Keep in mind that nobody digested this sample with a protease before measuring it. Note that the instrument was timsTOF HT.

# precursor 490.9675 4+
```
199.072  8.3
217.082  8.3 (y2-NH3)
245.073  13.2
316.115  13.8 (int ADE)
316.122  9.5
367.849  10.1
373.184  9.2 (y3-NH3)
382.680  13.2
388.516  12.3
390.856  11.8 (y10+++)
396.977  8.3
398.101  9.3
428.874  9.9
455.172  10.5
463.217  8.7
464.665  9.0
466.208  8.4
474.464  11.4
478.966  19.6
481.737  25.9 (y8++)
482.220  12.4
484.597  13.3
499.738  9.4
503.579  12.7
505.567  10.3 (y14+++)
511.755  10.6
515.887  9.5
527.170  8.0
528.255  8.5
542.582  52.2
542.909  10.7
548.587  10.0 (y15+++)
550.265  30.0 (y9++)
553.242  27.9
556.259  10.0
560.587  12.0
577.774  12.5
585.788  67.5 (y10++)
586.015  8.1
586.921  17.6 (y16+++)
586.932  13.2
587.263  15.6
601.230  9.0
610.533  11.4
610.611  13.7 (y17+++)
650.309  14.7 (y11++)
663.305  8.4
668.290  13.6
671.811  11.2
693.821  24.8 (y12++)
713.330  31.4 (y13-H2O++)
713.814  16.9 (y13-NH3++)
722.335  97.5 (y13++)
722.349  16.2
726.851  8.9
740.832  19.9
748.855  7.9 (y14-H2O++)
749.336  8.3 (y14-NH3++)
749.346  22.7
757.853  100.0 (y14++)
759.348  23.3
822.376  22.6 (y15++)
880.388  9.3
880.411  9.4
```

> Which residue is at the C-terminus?
T = threonine.

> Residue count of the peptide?
Its length is 18 residues.

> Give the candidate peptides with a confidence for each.
MADEAGSEAHREGETRNT
Est. probability: 0.99
Next best: none in contention

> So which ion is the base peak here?
m/z 757.853 represents y14++, namely the last 14 residues (AGSEAHREGETRNT), charge 2+.